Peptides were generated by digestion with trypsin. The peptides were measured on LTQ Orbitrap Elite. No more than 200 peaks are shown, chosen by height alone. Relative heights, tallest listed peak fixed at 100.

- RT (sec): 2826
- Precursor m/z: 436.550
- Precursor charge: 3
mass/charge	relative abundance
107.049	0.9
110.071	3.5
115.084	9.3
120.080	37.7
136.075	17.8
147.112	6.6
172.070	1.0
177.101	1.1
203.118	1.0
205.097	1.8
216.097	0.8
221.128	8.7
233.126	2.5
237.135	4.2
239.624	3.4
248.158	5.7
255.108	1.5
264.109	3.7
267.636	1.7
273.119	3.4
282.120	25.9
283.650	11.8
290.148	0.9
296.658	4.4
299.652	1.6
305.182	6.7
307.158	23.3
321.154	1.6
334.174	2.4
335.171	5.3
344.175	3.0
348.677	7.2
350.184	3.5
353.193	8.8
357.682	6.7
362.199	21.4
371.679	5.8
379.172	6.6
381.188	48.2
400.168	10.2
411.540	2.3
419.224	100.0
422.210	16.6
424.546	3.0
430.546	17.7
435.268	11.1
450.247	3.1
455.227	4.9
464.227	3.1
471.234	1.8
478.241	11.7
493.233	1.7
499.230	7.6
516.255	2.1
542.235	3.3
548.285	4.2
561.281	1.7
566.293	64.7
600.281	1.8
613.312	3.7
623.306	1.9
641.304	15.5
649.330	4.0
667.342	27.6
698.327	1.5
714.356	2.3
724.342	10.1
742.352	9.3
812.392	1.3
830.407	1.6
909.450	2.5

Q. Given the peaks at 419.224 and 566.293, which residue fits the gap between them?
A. A gap of 147.069 fits phenylalanine (F), residue mass 147.068.

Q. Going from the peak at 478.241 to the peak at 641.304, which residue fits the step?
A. The gap is 163.063, which matches tyrosine (Y), residue mass 163.063.

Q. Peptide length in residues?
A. The peptide has 13 residues.

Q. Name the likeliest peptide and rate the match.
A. GSHVPYTFGGGTK (confident, 99%)

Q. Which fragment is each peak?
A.
y1	147.112
y2	248.158
y3	305.182
y4	362.199
y5	419.224
y6	566.293
y6(2+)	283.650
y7	667.342
y7(2+)	334.174
y8	830.407
y9(2+)	464.227
b3	282.120
b4	381.188
b5	478.241
b5(2+)	239.624
b6	641.304
b6(2+)	321.154
b7	742.352
b7(2+)	371.679
y6-H2O	548.285
y7-H2O	649.330
y8-H2O	812.392
y9-H2O	909.450
y9-H2O(2+)	455.227
b3-H2O	264.109
b7-H2O	724.342
b10-H2O(2+)	493.233
a4	353.193
a5	450.247
a6	613.312
a7	714.356
prec-H2O(3+)	430.546
internal GGG	172.070
internal FG-CO	177.101
internal FG	205.097
internal GGT	216.097
internal HV	237.135
internal GGGT	273.119
imm H	110.071
imm F	120.080
imm Y	136.075

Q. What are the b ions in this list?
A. b3, b4, b5, b6 and b7.

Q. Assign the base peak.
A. m/z 419.224 corresponds to y5, i.e. the last 5 residues (GGGTK), charge 1+.

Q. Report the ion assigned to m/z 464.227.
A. For m/z 464.227, the assignment is y9(2+): the last 9 residues (PYTFGGGTK), charge 2+.